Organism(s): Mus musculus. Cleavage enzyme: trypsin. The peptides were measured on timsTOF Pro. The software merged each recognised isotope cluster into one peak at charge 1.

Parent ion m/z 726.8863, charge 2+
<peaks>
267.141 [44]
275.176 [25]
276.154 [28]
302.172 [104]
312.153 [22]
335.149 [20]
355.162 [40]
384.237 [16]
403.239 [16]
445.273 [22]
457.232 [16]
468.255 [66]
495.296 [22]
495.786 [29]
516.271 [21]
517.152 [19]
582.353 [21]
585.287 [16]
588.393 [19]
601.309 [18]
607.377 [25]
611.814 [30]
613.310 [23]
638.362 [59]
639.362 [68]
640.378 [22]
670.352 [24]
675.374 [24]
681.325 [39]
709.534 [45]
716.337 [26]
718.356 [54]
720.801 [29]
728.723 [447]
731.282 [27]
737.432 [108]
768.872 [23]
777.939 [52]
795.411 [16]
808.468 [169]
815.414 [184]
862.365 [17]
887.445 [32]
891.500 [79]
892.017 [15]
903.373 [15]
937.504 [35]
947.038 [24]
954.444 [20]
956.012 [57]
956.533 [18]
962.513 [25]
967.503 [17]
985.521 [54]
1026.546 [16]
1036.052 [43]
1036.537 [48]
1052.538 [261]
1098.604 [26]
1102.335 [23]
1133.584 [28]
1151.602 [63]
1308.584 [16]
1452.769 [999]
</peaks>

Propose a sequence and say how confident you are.
SK[+86.0368]VDEAVAVLQAH, probability 90%

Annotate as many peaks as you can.
302.17 (b2); 468.26 (y4); 516.27 (b4); 638.36 (y6); 737.43 (y7); 808.47 (y8); 815.41 (b7); 937.50 (y9); 967.50 (b9-H2O); 985.52 (b9); 1052.54 (y10); 1098.60 (b10); 1133.58 (y11-H2O); 1151.60 (y11); 1452.77 (prec)

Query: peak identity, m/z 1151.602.
m/z: 1151.602 | Ion: y11 | Description: the last 11 residues (VDEAVAVLQAH), charge 1+

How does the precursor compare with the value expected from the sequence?
Error in ppm: -2.7 (calculated m/z 726.8883).

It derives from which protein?
Polyadenylate-binding protein 1 (Pabpc1, P29341), residues 605 to 617 (other genes whose proteins hold it: 1).

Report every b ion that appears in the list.
b2, b4, b7, b9 and b10.